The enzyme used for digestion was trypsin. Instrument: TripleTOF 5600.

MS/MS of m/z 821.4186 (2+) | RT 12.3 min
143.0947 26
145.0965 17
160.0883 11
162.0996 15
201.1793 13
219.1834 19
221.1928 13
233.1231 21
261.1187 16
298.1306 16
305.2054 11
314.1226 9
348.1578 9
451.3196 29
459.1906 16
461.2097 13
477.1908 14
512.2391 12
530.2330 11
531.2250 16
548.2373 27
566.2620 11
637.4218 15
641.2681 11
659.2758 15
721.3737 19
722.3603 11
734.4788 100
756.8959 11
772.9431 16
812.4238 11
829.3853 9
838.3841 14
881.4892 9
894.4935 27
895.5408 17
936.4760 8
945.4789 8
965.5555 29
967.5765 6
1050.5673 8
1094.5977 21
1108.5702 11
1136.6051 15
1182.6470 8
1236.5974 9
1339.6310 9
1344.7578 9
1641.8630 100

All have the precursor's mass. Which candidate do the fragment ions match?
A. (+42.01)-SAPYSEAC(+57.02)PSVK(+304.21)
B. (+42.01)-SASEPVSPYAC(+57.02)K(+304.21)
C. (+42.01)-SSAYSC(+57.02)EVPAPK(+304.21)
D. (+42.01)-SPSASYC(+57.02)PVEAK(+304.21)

Choose A, (+42.01)-SAPYSEAC(+57.02)PSVK(+304.21). Counting the matched b and y ions gives 10 for A, 3 for B, 2 for C and 2 for D.

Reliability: confident, 99%
Peaks accounted for:
- y1, 451.3196
- y3, 637.4218
- y4, 734.4788
- y5, 894.4935
- y6, 965.5555
- y7, 1094.5977
- y10²⁺, 721.3737
- y11²⁺, 756.8959
- b4, 461.2097
- b5, 548.2373
- b5-H2O, 530.2330
- b6-H2O, 659.2758
- precursor-H2O²⁺, 812.4238
- PYS internal, 348.1578